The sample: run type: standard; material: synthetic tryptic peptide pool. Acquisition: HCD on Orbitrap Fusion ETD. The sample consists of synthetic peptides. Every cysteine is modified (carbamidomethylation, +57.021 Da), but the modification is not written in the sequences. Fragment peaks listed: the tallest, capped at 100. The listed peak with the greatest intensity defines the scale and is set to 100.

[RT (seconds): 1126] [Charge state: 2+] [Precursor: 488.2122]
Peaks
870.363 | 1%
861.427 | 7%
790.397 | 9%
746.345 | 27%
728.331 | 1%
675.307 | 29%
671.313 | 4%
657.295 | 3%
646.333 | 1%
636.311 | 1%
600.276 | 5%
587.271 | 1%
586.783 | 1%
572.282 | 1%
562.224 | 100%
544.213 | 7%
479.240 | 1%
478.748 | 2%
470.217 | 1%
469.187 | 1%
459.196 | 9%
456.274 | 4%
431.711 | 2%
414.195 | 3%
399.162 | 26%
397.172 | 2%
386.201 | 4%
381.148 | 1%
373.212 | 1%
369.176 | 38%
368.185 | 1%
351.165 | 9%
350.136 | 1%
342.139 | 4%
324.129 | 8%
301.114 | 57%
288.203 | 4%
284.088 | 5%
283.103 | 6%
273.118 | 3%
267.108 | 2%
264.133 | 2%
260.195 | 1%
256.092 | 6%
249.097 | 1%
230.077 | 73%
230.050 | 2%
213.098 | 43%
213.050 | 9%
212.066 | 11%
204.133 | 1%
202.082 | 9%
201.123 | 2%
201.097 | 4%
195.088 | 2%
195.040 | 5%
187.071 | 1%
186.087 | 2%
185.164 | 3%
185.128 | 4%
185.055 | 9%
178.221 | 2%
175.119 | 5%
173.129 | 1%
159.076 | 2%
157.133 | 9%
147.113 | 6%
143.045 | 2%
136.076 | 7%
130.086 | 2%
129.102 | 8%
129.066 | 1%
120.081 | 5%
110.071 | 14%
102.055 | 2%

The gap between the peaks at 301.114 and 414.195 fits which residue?
That is a gap of 113.081, so it matches leucine or isoleucine (L/I) (residue mass 113.084).

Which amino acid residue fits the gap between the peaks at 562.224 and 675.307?
The separation is 113.083, consistent with leucine or isoleucine (L/I) at residue mass 113.084.

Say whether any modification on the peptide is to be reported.
Modifications to report: none.

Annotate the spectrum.
immonium E 102.06
immonium H 110.07
immonium Y 136.08
int. AI-CO 157.13
int. GE-CO 159.08
int. AI 185.13
int. NA 186.09
int. GE 187.07
y2-H2O 195.09
a2 202.08
b2-H2O 212.07
b2-NH3 213.05
y2 213.10
b2 230.08
int. EH-H2O 249.10
int. EH 267.11
a3 273.12
b3-H2O 283.10
b3-NH3 284.09
b3 301.11
y3-H2O 324.13
y3 342.14
int. YGE 350.14
y4-H2O 381.15
a4 386.20
b4-NH3 397.17
y4 399.16
b4 414.20
y5-H2O 544.21
y5 562.22
y6-H2O 657.30
y6 675.31
y7-H2O 728.33
y7 746.35

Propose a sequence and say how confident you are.
* DNAIYGEHG 99%